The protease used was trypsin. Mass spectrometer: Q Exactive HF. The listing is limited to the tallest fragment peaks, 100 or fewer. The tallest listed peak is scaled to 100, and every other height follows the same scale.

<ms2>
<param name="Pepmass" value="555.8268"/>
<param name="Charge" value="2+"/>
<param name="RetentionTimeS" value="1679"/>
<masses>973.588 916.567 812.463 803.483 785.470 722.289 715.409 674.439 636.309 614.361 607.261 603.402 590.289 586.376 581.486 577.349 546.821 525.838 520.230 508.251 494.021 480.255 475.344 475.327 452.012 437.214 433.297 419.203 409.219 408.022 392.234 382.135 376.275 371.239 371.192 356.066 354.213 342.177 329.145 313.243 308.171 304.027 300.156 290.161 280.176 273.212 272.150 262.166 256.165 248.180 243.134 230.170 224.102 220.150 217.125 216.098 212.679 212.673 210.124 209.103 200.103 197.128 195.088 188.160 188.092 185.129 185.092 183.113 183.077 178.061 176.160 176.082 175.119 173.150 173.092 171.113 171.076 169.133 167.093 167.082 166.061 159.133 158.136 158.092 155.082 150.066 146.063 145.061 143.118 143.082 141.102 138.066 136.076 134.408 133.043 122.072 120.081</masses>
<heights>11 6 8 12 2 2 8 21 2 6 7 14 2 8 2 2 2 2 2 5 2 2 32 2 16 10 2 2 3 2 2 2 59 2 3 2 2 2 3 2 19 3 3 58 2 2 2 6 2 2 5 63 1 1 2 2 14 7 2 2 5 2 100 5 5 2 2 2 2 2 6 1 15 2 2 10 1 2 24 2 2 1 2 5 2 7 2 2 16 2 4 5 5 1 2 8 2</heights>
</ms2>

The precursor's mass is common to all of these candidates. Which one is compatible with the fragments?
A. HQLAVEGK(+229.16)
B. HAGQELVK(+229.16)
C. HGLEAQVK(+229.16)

C (HGLEAQVK(+229.16)). b and y ions with a match: 3 for A, 5 for B and 12 for C.

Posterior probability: 99%
Peak identities: int. GL-CO 143.118, a2 167.093, int. GL 171.113, b2 195.088, int. AQ 200.103, tag ion 230.170, int. LE 243.134, a3 280.176, b3-H2O 290.161, int. GLE 300.156, b3 308.171, int. EAQ 329.145, int. GLEA 371.192, y1 376.275, a4 409.219, b4-H2O 419.203, b4 437.214, y2 475.344, a5 480.255, b5 508.251, prec-H2O(2+) 546.821, y3-NH3 586.376, y3 603.402, b6 636.309, y4 674.439, y5-H2O 785.470, y5 803.483, y6 916.567, y7 973.588